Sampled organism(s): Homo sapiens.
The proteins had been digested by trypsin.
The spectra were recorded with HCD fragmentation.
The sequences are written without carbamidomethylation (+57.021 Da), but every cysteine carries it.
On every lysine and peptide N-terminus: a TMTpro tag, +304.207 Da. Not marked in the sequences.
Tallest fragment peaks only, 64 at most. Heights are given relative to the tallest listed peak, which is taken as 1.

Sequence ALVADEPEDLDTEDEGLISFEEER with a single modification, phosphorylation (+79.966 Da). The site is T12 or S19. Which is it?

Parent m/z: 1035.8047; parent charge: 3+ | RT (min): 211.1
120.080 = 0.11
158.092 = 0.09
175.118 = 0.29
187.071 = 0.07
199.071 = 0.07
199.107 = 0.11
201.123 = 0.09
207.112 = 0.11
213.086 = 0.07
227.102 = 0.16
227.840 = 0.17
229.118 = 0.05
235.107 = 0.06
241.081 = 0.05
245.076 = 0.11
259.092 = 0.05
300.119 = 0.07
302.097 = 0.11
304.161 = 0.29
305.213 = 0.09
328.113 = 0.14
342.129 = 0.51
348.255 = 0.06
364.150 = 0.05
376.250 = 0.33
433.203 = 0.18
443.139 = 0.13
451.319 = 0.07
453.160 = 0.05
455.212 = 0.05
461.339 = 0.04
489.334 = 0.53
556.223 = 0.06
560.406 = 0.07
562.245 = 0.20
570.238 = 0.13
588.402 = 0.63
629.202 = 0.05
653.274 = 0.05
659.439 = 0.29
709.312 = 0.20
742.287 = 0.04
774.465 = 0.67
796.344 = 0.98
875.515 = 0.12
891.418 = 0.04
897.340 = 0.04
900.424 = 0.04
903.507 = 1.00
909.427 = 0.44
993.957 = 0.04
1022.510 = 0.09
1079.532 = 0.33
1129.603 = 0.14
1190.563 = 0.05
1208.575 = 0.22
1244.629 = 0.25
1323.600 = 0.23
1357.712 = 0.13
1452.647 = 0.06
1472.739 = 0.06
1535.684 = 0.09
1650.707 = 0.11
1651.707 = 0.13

The answer is T12, corresponding to ALVADEPEDLDT(ph)EDEGLISFEEER. Ion evidence (y6 at 796.344, y7 at 909.427 and y9 at 1079.532) fits T12, not S19.

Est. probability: 99%
Fragment matches:
- b6, 903.507
- y6, 796.344
- b5, 774.465
- b3, 588.402
- b2, 489.334
- internal-DEP, 342.129
- y7, 909.427
- y9, 1079.532
- b1, 376.250
- b4, 659.439
- y1, 175.118
- y2, 304.161
- b9, 1244.629
- y11, 1323.600
- y10, 1208.575
- y4, 562.245
- y5, 709.312
- y3, 433.203
- internal-EP, 227.102
- b8, 1129.603
- y14-H3PO4 iso1, 1651.707
- internal-PEDLD, 570.238
- b10, 1357.712
- a6, 875.515
- y14-H3PO4, 1650.707
- internal-EP-CO, 199.107
- internal-SF-CO, 207.112
- Imm-F, 120.080
- internal-DEG, 302.097
- internal-DE, 245.076
- internal-IS, 201.123
- y13-H3PO4, 1535.684
- y1-NH3, 158.092
- cleaved tag, 305.213
- y8, 1022.510
- internal-AD, 187.071
- a3, 560.406
- internal-SF, 235.107
- a1, 348.255
- y12, 1452.647
- b11, 1472.739
- y10-H2O, 1190.563
- internal-PEDL, 455.212
- internal-EE, 259.092
- internal-EE-H2O, 241.081
- internal-DL, 229.118
- internal-SFE, 364.150
- a2, 461.339
- y7-H2O, 891.418